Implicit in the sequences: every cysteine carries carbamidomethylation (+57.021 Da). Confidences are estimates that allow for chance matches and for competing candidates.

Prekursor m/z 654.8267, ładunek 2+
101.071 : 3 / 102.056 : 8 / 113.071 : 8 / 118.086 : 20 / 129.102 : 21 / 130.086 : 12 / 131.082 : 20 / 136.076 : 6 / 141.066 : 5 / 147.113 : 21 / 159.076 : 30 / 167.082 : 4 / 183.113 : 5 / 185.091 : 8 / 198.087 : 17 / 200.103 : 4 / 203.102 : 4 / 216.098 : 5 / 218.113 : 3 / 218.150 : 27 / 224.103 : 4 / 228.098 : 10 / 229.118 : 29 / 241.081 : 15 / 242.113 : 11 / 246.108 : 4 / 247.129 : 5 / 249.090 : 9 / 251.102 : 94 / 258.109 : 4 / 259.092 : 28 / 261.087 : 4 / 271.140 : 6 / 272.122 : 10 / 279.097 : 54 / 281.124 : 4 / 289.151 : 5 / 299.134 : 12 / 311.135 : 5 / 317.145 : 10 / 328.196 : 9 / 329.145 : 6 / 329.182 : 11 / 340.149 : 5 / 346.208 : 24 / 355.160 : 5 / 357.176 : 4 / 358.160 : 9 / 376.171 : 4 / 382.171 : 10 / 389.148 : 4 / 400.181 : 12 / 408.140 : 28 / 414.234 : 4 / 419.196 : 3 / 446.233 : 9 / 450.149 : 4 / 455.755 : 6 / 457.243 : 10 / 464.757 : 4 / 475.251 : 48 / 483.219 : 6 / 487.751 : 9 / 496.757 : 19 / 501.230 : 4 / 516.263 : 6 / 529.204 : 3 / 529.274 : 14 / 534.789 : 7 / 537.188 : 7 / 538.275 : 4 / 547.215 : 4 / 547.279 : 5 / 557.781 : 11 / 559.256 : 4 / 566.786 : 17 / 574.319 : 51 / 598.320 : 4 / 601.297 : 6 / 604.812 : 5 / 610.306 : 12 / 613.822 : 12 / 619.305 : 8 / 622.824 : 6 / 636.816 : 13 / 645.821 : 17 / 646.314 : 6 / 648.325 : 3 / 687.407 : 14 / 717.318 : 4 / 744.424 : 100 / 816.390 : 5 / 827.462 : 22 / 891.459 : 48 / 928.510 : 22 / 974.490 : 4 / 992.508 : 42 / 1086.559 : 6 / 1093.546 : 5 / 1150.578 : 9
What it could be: {"ASGTTM[Oxidation]GLVEQAK": 0.99}
Molecular formula: C53H93N15O21S
Monoisotopic mass: 1307.6391 Da
Precursor error: -0.2 ppm
Backbone bonds with an ion: 12 of 12
Protein: Calcium/calmodulin-dependent protein kinase type II subunit beta (CAMK2B, Q13554)
Residues: 330-342
Measured neutral mass: 1307.639 Da
Ions assigned: y1 = 147.11 | y2 = 218.15 | y3 = 346.21 | y4 = 475.25 | y5 = 574.32 | y6 = 687.41 | y7 = 744.42 | y8 = 891.46 | y8++ = 446.23 | y9 = 992.51 | y9++ = 496.76 | y10 = 1093.55 | y10++ = 547.28 | y11 = 1150.58 | y12++ = 619.31 | b2 = 159.08 | b3 = 216.10 | b4 = 317.15 | y1-H2O = 129.10 | y1-NH3 = 130.09 | y3-H2O = 328.20 | y3-NH3 = 329.18 | y4-H2O = 457.24 | y8-CH4SO = 827.46 | y8-CH4SO++ = 414.23 | y9-CH4SO = 928.51 | y9-H2O = 974.49 | y9-CH4SO++ = 464.76 | y9-H2O++ = 487.75 | y10-H2O++ = 538.28 | y11-H2O++ = 566.79 | y12-H2O++ = 610.31 | b2-H2O = 141.07 | b3-H2O = 198.09 | b4-H2O = 299.13 | b5-H2O = 400.18 | b6-CH4SO = 501.23 | b6-H2O = 547.22 | b8-H2O = 717.32 | b9-H2O = 816.39 | a2 = 131.08 | a4 = 289.15 | precursor-CH4SO++ = 622.82 | precursor-H2O++ = 645.82 | precursor-NH3++ = 646.31 | int. TT-H2O = 185.09 | int. QA = 200.10 | int. TT = 203.10 | int. SGT-H2O = 228.10 | int. VE = 229.12 | int. SGT = 246.11 | int. TM[Oxidation] = 249.09 | int. EQ = 258.11 | int. EQA-H2O = 311.14 | int. EQA = 329.15 | int. VEQ = 357.18 | int. TM[Oxidation]GL = 419.20 | immonium Q = 101.07 | immonium E = 102.06

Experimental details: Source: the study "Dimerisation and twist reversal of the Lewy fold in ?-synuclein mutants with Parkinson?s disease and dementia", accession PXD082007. Source organism: Homo sapiens. Digested with trypsin. Spectra were acquired by HCD fragmentation.